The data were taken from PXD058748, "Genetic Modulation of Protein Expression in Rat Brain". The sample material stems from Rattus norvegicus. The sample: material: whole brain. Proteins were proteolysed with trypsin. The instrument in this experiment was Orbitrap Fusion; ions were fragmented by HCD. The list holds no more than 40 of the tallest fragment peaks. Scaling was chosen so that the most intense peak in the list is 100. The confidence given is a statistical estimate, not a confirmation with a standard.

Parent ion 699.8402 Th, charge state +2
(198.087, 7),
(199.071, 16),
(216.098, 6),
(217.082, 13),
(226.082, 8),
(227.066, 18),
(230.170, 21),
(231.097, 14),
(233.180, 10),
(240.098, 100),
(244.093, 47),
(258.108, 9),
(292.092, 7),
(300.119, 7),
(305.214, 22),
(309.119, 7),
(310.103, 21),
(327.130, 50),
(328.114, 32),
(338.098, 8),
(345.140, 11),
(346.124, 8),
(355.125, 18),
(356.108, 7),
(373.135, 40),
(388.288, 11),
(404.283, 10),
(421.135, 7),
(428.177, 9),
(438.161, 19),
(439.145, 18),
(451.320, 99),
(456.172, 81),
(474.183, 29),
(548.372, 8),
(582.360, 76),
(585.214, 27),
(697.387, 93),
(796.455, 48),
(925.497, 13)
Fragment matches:
mz,ion
199.071,int(DT-18)
216.098,int(QD-28)
217.082,int(DT)
231.097,int(TE)
240.098,b2-18
244.093,int(QD)
258.108,b2
305.214,tag ion
328.114,int(DTE-18)
345.140,a3
346.124,int(DTE)
355.125,b3-18
356.108,b3-17
373.135,b3
451.320,y1
456.172,b4-18
474.183,b4
582.360,y2
585.214,b5-18
697.387,y3
796.455,y4
925.497,y5
Peptide call: [+42.0106]-SQDTEVDMK[+304.2071]
Chance of being right: 99%
Other contenders: none
PTMs: acetylation on the N-terminus and a TMTpro tag on K9
Molecular formula: C51[13C]7H96N12[15N]2O23S
Theoretical neutral mass: 1397.6669 Da
Error: -0.8 ppm
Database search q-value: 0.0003
Neutral mass: 1397.666 Da